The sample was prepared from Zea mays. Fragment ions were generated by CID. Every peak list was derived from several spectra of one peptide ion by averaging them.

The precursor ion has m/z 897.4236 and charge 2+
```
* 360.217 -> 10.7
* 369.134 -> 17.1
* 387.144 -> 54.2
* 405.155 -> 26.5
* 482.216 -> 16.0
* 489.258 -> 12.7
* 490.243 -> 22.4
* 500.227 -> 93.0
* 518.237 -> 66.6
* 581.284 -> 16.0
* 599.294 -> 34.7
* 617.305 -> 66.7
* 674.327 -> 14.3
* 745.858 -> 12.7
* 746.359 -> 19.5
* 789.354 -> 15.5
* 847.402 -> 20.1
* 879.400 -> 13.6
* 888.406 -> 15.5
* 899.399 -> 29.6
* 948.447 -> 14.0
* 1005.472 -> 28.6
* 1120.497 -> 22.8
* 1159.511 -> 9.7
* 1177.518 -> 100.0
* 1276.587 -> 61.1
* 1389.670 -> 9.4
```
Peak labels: 360.217 is y3; 489.258 is y4; 746.359 is y6; 847.402 is y7; 948.447 is y8; 1005.472 is y9; 1120.497 is y10; 1177.518 is y11; 1276.587 is y12; 1389.670 is y13; 745.858 is y14^2+; 405.155 is b4; 518.237 is b5; 617.305 is b6; 674.327 is b7; 789.354 is b8; 387.144 is b4-18; 500.227 is b5-18; 599.294 is b6-18; 1159.511 is b12-17; 490.243 is a5; 888.406 is p-18^2+
Call: DSTTIVGDGTTQEEVNK
Estimated confidence: almost certain, 99%
Other contenders: none
Cleavages seen: 11 of 16